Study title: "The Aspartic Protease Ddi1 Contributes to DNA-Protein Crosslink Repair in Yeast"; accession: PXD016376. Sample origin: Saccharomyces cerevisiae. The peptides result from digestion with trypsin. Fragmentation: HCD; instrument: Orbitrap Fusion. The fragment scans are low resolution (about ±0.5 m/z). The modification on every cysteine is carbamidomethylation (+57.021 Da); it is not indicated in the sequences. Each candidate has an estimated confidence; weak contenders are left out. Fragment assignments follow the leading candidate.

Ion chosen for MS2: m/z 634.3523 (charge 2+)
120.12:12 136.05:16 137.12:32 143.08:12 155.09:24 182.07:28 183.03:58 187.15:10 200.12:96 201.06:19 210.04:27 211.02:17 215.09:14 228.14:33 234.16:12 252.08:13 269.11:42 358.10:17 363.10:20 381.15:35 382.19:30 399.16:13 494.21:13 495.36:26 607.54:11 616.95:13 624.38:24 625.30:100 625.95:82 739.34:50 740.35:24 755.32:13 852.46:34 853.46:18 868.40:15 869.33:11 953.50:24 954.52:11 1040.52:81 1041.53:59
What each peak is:
137.12	y1-H2O
155.09	y1
200.12	a2
210.04	b2-H2O
228.14	b2
252.08	y2-NH3
269.11	y2
399.16	b4-NH3
495.36	y4
624.38	y5
625.30	precursor-H2O++
739.34	y6
740.35	y6 isotope
755.32	b7-H2O
852.46	y7
853.46	y7 isotope
868.40	b8-H2O
953.50	y8
954.52	y8 isotope
1040.52	y9
1041.53	y9 isotope
Sequences that fit:
1. QVSTLDELLNK[+8.0142] | 99%
Modified residues: a heavy SILAC label on K11; Precursor error: -0.8 ppm; Explained intensity: 64%; Observed mass: 1266.690 Da; Residues whose order the peaks leave open: Q1-V2